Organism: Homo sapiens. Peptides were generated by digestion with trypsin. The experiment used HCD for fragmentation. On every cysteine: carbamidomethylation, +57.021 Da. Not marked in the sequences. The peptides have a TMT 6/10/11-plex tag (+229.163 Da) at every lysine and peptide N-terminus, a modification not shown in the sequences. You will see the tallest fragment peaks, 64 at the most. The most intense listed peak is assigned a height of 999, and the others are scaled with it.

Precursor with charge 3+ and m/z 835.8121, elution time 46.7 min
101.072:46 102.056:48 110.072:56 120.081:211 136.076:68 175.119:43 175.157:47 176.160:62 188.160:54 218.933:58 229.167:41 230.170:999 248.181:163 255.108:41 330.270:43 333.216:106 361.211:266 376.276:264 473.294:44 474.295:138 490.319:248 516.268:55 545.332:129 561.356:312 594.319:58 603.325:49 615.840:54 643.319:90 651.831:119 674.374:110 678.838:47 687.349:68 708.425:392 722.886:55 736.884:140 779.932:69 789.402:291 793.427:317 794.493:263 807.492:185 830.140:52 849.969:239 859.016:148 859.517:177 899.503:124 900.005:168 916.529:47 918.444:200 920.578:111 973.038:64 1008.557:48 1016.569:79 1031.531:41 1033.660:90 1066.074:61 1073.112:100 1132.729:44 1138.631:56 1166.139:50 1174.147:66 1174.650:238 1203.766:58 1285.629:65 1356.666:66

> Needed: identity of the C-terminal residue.
It is lysine (K).

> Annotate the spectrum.
imm E = 102.056 | imm F = 120.081 | whole tag = 230.170 | a1 = 333.216 | b1 = 361.211 | y1 = 376.276 | y2-17 = 473.294 | b2 = 474.295 | y2 = 490.319 | b3 = 545.332 | y3 = 561.356 | b8(2+) = 594.319 | b9-17(2+) = 643.319 | b9(2+) = 651.831 | b4 = 674.374 | b10-17(2+) = 678.838 | b10(2+) = 687.349 | y4 = 708.425 | b11(2+) = 736.884 | b5 = 789.402 | b12(2+) = 793.427 | y12(2+) = 794.493 | y5 = 807.492 | p-17(3+) = 830.140 | b13(2+) = 849.969 | y13(2+) = 859.016 | y13(2+) iso1 = 859.517 | b14(2+) = 899.503 | b14(2+) iso1 = 900.005 | y14(2+) = 916.529 | b6 = 918.444 | y6 = 920.578 | b15(2+) = 973.038 | b16(2+) = 1008.557 | y16(2+) = 1016.569 | b7 = 1031.531 | y7 = 1033.660 | y17(2+) = 1073.112 | y8 = 1132.729 | y9 = 1203.766 | b9-17 = 1285.629 | b10-17 = 1356.666

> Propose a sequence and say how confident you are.
  MLAEDELRDAVLLVFANK | 99%